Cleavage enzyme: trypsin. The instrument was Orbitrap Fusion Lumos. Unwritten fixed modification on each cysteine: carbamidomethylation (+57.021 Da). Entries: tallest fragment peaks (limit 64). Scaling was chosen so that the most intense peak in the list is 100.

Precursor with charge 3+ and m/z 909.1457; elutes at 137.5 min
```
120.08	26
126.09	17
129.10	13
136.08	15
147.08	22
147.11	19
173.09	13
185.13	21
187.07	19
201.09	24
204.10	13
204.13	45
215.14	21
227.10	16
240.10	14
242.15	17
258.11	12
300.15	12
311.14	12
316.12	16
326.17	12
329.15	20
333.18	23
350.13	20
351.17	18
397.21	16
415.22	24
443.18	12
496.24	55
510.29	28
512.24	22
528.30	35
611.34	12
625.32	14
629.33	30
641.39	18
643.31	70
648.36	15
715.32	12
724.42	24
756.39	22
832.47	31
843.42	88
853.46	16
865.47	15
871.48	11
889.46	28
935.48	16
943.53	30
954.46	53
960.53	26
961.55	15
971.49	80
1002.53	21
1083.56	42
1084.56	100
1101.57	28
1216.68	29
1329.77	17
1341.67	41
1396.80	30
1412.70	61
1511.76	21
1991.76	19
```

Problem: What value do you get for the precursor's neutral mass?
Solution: Using (m/z − 1.00728) × 3, the mass is 2724.415 Da.

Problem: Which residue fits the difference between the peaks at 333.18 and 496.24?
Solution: Gap 163.06: tyrosine (Y), residue mass 163.06.

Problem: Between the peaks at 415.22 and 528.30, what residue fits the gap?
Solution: Taking the difference yields 113.08, in agreement with leucine or isoleucine (L/I), residue mass 113.08.

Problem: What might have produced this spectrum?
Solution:
#1 IAETLLTEETLVAEQIQSLFYEGK, 99%

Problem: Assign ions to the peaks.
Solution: {"120.08": "immonium F", "129.10": "y1-H2O", "136.08": "immonium Y", "147.11": "y1", "173.09": "int(AE-CO)", "185.13": "b2", "187.07": "int(EG)", "201.09": "int(AE)", "204.13": "y2", "215.14": "int(TL)", "240.10": "int(EQ-H2O)", "242.15": "int(QI)", "258.11": "int(EQ)", "300.15": "int(VAE)", "311.14": "int(AEQ-H2O)", "329.15": "int(AEQ)", "333.18": "y3", "350.13": "int(YEG)", "397.21": "b4-H2O", "415.22": "b4", "496.24": "y4", "510.29": "b5-H2O", "528.30": "b5", "641.39": "b6", "643.31": "y5", "724.42": "b7-H2O", "756.39": "y6", "843.42": "y7", "853.46": "b8-H2O", "871.48": "b8", "954.46": "y8-NH3", "971.49": "y8", "1083.56": "b10-H2O", "1084.56": "y9", "1101.57": "b10", "1341.67": "y11", "1412.70": "y12", "1511.76": "y13"}

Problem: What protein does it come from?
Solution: ATP-dependent zinc metalloprotease FtsH (ftsH, A0A0E7WS66), residues 585 to 608; number of other genes with the same peptide: 1.

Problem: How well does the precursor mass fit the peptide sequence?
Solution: By calculation the m/z is 909.1443, which means an error of +1.6 ppm.

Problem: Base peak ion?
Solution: The signal at m/z 1084.56 corresponds to y9, namely the last 9 residues (IQSLFYEGK), charge 1+.